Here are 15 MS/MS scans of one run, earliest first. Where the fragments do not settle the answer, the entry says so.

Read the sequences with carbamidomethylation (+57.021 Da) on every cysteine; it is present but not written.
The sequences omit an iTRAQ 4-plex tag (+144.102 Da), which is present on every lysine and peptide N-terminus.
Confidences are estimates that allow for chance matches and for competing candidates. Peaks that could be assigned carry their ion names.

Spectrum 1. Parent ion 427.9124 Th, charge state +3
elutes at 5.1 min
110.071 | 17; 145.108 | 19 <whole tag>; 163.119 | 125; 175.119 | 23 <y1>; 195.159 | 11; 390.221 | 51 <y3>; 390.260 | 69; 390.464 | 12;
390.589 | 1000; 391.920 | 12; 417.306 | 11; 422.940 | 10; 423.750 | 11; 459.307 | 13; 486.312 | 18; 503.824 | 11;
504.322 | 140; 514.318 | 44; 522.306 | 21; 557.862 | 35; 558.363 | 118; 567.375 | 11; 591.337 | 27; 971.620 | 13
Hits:
  M[Oxidation]KTNITNR, 0.60

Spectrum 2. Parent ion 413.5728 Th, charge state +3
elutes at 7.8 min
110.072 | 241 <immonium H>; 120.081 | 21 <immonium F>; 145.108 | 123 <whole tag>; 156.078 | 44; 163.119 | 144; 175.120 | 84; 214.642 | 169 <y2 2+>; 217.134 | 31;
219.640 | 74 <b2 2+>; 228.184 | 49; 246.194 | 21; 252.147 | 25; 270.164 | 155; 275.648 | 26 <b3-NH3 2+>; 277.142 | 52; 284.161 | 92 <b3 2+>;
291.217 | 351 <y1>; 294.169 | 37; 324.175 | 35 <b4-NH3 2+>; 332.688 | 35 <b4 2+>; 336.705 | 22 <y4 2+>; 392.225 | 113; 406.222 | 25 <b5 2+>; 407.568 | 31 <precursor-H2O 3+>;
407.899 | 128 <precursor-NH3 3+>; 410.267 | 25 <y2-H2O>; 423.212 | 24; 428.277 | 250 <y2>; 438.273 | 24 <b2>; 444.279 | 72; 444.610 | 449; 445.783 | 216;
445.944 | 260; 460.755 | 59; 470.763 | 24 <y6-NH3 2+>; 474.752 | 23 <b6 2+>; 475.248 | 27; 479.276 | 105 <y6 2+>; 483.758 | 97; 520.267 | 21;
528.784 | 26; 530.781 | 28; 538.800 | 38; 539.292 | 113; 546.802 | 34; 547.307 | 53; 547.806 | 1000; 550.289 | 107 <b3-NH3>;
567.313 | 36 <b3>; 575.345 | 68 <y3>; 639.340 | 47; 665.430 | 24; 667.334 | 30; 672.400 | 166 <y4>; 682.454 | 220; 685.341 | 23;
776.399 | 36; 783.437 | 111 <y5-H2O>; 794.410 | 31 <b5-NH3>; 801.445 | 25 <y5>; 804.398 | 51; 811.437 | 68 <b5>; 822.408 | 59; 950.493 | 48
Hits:
  HREPFHK, 0.90

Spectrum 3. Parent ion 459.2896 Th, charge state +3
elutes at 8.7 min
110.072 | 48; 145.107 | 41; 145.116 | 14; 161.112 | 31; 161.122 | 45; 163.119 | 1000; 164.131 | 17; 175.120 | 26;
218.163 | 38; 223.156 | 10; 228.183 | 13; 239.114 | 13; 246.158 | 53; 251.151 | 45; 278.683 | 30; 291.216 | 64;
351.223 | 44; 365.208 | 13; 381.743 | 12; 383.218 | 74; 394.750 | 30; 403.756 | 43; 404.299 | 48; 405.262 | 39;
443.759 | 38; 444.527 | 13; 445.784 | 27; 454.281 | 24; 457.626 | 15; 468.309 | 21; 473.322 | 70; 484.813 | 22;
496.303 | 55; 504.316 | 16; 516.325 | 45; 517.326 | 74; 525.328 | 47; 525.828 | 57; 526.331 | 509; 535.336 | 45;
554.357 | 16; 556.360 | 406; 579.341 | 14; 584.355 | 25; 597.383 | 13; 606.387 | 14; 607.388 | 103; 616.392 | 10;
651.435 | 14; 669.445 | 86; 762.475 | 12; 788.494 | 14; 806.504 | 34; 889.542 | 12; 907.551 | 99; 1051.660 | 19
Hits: no reliable match

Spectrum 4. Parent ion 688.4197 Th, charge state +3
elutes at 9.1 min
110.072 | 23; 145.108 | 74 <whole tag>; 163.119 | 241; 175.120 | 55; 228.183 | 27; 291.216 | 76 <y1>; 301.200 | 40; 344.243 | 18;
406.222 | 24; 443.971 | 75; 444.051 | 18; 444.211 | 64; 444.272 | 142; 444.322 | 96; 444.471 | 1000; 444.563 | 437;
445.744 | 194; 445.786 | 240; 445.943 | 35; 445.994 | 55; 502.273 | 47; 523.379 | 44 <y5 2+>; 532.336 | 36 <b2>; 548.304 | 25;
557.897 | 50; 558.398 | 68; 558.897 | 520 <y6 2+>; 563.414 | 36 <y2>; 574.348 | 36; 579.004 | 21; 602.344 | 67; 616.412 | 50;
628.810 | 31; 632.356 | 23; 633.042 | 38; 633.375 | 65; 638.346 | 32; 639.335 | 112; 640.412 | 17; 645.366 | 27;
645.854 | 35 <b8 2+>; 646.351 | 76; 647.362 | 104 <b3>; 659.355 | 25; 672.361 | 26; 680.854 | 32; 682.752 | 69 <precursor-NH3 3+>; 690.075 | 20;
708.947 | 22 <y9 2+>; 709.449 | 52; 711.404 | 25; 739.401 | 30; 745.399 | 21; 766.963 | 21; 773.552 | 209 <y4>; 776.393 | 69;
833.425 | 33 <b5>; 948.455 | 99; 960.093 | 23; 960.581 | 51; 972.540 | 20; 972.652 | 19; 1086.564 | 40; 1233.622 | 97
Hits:
  KDDGENAKPIKK, 0.95

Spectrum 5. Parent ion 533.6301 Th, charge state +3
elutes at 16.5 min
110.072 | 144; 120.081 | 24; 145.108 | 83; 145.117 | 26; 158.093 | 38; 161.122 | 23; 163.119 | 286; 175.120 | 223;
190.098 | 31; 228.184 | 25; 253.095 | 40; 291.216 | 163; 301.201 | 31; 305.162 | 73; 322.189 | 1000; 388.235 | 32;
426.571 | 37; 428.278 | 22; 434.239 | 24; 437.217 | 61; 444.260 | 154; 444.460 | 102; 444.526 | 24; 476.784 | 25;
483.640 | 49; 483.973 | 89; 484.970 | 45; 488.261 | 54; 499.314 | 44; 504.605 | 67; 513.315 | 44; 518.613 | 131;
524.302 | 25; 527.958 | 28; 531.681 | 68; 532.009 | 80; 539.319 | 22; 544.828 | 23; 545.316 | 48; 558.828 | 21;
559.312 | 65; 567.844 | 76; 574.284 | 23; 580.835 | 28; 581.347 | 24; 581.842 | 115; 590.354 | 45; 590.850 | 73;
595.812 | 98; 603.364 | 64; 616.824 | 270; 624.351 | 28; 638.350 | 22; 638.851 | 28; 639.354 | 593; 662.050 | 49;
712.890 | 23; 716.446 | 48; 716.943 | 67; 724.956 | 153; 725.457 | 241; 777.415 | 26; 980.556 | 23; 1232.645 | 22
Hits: not identified

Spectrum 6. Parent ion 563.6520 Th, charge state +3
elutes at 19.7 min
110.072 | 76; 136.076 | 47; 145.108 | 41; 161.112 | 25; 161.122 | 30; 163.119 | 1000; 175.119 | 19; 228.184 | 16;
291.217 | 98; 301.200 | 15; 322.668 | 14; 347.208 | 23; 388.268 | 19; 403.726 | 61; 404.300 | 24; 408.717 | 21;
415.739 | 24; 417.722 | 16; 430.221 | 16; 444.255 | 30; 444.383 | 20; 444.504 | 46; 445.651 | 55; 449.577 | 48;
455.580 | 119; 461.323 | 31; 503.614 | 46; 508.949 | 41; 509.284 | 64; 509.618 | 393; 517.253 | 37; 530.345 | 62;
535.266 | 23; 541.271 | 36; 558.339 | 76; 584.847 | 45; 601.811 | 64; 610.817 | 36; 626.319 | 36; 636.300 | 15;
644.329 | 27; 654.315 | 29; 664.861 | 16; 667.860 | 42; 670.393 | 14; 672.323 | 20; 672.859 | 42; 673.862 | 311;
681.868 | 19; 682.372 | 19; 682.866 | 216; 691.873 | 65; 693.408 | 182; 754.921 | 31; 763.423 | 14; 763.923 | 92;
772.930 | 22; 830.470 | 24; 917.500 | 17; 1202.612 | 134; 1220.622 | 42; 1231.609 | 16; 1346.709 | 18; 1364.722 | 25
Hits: not identified

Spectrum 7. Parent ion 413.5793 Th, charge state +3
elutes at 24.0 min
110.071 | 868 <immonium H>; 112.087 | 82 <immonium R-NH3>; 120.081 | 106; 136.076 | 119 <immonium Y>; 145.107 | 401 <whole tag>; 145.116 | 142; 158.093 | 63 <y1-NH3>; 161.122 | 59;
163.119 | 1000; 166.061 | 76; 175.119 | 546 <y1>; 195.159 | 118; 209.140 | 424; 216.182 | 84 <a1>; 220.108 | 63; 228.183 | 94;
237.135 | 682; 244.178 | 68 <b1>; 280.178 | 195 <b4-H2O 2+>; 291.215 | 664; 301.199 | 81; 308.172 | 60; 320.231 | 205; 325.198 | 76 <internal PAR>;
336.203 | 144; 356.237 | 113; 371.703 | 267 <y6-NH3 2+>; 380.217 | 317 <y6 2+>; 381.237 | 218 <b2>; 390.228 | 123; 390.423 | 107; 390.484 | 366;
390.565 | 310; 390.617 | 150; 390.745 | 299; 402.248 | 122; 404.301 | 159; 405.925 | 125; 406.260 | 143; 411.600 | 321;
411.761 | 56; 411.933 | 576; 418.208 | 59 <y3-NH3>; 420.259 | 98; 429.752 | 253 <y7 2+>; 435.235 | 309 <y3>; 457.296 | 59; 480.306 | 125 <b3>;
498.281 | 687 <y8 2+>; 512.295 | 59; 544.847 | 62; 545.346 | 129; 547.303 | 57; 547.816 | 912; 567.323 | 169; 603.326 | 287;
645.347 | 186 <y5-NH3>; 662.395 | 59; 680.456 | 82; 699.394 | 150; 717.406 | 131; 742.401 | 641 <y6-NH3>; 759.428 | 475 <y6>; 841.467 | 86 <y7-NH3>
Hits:
  VHVPARPYR, 0.90

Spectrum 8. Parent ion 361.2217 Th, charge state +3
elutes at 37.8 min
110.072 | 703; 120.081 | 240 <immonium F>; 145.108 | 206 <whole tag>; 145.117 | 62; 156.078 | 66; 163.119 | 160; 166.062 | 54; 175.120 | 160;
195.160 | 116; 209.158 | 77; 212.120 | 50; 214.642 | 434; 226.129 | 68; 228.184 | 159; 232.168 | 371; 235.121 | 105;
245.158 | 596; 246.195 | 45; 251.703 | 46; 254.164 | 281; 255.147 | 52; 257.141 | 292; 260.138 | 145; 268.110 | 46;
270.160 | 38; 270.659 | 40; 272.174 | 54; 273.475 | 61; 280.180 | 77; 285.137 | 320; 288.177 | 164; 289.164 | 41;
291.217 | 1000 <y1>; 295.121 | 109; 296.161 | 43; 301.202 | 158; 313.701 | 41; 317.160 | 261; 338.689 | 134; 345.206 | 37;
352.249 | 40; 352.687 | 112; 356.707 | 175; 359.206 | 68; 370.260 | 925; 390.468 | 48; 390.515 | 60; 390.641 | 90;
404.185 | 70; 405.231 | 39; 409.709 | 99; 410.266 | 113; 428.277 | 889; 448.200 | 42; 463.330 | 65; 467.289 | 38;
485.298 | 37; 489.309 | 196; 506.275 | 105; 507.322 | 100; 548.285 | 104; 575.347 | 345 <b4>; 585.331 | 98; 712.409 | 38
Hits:
  IIGFTDK, 0.45

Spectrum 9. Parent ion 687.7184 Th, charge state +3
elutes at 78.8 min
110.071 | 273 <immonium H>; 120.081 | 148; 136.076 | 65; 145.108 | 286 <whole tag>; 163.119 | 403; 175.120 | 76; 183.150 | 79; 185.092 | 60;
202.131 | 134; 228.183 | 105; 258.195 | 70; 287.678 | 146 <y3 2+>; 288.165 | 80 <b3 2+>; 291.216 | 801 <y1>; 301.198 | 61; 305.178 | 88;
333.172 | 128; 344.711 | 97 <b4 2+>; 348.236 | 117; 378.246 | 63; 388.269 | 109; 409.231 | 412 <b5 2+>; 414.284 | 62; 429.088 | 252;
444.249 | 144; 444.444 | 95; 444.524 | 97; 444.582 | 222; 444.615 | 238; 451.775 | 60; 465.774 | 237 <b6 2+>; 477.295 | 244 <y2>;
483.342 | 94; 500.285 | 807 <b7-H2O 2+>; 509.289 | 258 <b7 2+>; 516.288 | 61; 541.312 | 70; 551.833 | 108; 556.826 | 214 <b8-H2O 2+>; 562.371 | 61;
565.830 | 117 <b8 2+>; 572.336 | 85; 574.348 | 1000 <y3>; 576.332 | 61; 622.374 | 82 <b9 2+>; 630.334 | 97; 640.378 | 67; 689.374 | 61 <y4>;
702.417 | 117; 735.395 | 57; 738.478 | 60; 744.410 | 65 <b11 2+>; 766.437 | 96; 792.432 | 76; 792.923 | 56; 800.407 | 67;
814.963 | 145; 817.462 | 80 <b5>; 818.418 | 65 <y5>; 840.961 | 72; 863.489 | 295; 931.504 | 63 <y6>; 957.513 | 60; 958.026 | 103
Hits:
  RHHLELSLLEDPWK, 0.98

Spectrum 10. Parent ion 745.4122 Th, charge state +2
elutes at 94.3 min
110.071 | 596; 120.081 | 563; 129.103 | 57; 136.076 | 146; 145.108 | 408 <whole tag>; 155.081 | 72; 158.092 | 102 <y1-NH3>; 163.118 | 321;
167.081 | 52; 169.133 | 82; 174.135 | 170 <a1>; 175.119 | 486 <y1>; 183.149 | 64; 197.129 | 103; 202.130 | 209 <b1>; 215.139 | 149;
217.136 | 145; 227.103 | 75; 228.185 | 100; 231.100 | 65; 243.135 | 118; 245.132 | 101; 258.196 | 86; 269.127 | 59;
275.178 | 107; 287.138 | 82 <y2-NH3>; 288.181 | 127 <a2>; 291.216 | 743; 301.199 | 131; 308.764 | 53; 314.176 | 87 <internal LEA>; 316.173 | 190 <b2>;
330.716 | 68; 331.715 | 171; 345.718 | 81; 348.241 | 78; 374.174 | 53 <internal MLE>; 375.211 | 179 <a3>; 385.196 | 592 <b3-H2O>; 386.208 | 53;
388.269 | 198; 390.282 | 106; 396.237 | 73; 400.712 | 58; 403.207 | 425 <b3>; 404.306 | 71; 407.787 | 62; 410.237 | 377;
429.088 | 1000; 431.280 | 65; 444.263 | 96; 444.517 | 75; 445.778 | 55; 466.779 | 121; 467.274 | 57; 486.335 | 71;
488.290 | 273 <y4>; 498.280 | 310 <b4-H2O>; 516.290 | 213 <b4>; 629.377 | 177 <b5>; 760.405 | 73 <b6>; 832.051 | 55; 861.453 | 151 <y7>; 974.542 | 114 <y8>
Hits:
  GNSIIMLEALER, 0.95

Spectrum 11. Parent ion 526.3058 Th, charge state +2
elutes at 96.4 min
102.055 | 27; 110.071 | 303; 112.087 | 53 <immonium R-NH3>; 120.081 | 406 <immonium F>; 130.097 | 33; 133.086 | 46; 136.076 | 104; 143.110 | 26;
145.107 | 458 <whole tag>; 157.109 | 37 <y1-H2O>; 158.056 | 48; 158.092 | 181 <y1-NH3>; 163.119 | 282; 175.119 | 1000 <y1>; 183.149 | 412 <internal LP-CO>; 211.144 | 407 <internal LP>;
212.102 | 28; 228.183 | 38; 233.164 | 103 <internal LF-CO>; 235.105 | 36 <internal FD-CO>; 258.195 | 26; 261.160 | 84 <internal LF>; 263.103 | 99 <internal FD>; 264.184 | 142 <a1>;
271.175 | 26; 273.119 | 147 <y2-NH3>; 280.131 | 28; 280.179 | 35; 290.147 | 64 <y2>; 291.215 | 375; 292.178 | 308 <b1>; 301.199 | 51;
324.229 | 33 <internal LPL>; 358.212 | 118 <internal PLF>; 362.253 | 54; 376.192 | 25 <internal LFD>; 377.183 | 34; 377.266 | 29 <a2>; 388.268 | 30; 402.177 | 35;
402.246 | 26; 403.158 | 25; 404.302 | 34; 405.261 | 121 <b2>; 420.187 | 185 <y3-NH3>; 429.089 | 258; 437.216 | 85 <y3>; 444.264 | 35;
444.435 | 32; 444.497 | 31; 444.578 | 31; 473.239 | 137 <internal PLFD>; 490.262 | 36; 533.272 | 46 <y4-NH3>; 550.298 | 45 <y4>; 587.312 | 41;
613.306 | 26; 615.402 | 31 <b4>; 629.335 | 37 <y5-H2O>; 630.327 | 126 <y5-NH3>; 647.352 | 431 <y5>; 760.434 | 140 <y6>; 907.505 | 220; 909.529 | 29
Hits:
  FLPLFDR, 0.95

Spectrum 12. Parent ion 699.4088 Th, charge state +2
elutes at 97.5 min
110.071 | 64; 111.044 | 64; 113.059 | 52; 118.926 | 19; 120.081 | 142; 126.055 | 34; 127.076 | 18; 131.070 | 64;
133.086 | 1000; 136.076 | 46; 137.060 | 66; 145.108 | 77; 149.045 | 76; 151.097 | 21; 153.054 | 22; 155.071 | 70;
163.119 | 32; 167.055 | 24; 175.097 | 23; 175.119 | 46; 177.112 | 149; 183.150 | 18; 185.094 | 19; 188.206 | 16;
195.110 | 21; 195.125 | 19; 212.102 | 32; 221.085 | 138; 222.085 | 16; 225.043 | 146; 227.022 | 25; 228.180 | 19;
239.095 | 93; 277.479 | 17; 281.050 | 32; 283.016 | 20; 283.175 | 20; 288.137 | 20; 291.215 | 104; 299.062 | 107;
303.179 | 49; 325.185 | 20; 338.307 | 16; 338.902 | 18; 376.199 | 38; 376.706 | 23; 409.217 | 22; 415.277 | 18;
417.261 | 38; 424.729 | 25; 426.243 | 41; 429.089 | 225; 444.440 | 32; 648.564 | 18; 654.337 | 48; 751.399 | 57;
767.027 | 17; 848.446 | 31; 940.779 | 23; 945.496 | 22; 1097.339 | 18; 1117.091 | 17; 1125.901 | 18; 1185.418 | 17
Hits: no peptide assigned

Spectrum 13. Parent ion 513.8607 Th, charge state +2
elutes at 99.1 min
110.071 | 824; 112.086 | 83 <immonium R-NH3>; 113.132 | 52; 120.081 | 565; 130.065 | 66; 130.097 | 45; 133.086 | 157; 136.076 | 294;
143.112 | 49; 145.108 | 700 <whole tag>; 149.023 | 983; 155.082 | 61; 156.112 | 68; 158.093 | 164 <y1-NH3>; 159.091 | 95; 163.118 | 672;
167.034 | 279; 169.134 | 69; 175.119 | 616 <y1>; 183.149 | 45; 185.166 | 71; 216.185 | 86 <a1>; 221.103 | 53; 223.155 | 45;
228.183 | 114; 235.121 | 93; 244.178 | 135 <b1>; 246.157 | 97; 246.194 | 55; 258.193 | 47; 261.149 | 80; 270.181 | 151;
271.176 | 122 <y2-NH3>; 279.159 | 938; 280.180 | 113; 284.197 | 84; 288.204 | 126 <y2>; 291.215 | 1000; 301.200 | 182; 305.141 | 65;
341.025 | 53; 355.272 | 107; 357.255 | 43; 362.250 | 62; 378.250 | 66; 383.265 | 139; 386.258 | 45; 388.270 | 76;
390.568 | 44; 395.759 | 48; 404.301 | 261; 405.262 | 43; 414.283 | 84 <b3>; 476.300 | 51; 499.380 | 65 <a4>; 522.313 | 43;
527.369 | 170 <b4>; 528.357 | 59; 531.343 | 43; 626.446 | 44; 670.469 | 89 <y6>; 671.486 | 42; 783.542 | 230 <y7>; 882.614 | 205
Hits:
  VLGLVLLR, 0.95

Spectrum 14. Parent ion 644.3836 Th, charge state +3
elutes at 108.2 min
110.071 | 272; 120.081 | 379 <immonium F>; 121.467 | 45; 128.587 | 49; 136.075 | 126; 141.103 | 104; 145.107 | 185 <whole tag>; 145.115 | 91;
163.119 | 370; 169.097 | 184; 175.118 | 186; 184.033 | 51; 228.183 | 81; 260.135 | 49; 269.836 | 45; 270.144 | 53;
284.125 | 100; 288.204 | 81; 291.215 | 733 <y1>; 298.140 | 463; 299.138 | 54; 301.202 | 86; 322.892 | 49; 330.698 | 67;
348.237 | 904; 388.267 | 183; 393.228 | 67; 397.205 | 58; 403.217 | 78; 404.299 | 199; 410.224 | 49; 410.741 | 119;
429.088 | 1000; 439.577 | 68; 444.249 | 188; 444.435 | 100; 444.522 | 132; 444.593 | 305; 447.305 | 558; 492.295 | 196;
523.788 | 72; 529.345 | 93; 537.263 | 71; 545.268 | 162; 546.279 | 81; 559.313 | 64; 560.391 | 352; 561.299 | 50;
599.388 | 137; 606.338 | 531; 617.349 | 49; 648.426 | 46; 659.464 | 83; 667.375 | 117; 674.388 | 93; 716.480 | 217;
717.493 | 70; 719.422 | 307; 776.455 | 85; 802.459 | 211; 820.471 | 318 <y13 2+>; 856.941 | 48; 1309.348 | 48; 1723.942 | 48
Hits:
  FGLLM[Oxidation]VVLSLIFM[Oxidation]K, 0.45
  DILEIGAQWSILRK picked at isotope +1, 0.10
More than one peptide fits the precursor and some of the fragments.

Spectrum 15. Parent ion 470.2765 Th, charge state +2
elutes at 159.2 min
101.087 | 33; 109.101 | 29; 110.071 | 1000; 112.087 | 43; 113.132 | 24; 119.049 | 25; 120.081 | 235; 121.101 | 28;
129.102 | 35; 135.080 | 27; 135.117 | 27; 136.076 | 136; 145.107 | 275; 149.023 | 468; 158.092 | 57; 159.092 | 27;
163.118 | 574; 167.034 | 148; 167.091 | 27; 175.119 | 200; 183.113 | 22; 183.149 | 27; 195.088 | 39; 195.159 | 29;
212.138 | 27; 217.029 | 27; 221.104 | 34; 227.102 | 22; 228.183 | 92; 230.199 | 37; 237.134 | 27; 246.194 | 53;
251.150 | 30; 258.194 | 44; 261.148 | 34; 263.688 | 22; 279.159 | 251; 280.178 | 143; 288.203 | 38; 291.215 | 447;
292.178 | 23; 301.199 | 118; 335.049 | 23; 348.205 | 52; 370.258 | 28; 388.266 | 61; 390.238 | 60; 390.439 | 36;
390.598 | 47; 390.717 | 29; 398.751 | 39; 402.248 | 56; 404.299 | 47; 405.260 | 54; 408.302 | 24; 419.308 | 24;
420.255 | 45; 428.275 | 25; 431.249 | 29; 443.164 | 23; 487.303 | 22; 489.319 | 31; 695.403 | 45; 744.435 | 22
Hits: unidentified

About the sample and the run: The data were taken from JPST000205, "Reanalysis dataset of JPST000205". This one is from Homo sapiens. Quantitative proteomics comparing a metastatic clone of the colorectal cancer cell line HCT116 with its non-metastatic parent clone. Samples were iTRAQ 4-plex labelled (metastatic: 116/117. iTRAQ 4-plex labelled peptides from HCT116 clones, SCX fractionation, reversed-phase LC-MS/MS on LTQ Orbitrap Velos with HCD (and CID) fragmentation. Sample conditions: strain: HCT116; material: cells; health: colorectal cancer; itraq mix: metastatic clone (116, 117) vs non-metastatic parent clone (114, 115). Enzyme: trypsin. The experiment used LTQ Orbitrap Velos as its mass spectrometer.